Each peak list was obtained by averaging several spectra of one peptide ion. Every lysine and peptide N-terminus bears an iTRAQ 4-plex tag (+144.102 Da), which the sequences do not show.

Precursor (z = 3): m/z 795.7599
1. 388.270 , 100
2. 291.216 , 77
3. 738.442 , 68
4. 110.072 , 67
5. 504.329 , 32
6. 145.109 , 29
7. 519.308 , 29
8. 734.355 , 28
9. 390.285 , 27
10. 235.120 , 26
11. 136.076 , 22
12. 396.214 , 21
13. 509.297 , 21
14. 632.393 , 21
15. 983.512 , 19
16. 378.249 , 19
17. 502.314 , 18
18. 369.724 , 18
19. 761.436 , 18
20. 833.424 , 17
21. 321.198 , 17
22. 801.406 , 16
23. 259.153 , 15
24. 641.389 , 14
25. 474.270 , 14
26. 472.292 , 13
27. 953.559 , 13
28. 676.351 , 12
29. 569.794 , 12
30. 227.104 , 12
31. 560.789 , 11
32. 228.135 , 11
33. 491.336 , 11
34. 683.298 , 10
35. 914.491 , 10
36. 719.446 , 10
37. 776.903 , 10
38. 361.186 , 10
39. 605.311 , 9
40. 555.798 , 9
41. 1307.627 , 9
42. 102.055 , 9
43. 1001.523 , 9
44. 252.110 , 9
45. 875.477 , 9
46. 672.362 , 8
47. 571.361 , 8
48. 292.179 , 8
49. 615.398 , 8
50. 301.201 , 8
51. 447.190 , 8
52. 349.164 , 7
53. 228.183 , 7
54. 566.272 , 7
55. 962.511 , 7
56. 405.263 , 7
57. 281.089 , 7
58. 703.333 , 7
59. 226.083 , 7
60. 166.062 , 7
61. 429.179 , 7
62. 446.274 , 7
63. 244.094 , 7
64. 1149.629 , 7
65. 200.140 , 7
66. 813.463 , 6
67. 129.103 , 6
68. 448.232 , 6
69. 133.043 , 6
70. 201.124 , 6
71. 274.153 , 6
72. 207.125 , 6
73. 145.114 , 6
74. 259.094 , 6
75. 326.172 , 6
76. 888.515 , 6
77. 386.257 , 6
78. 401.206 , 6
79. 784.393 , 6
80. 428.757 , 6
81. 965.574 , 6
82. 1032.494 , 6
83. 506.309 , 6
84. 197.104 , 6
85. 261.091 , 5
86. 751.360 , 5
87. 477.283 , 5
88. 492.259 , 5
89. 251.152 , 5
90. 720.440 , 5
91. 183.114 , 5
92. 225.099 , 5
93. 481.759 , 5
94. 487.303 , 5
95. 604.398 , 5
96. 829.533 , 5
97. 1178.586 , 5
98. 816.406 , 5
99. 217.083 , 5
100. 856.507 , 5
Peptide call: FLNIENSSEEINIPHNVK - 99%
Mods: only the fixed ones
Calculated mass: 2384.2580 Da
Bonds covered: 15 of 17
Taxon: Plasmodium falciparum
Residues whose order the peaks leave open: S8-E9, N12-I13
Ion assignments: 291.216: y1 +K | 390.285: y2 +V | 504.329: y3 +N | 641.389: y4 +H | 321.198: y4(2+) | 738.442: y5 +P | 369.724: y5(2+) | 965.574: y7 +NI | 292.179: b1 +F | 405.263: b2 +L | 519.308: b3 +N | 632.393: b4 +I | 761.436: b5 +E | 875.477: b6 +N | 962.511: b7 +S | 1178.586: b9 +SE | 1307.627: b10 +E | 487.303: y3-NH3 | 604.398: a4 | 349.164: PHN internal | 448.232: PHNV internal | 102.055: immonium E | 110.072: immonium H | 145.109: whole tag

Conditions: The sample comes from Plasmodium falciparum. MS2 fragmentation method: HCD.